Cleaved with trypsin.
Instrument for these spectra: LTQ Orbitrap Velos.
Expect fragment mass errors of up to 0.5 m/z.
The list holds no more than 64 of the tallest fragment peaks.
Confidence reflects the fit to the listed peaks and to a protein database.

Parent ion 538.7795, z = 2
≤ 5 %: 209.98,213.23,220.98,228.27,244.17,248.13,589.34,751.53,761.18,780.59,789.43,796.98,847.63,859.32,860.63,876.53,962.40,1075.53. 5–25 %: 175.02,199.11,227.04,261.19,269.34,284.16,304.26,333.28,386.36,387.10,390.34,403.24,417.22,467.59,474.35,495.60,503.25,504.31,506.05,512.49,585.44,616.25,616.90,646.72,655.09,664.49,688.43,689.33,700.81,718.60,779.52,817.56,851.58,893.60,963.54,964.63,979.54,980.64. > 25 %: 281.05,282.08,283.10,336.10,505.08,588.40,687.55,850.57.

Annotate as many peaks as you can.
175.02 = y(1), 474.35 = y(3), 588.40 = y(4), 687.55 = y(5), 850.57 = y(6), 979.54 = y(7), 227.04 = b(2), 390.34 = b(3), 789.43 = b(6), 585.44 = b(5)-H2O, 199.11 = a(2), 589.34 = y(4) 13C, 688.43 = y(5) 13C, 851.58 = y(6) 13C, 980.64 = y(7) 13C

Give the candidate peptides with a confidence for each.
PEYVNWLR
Assignment confidence: very strong

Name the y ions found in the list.
y1, y3, y4, y5, y6 and y7.

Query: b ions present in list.
b2, b3 and b6.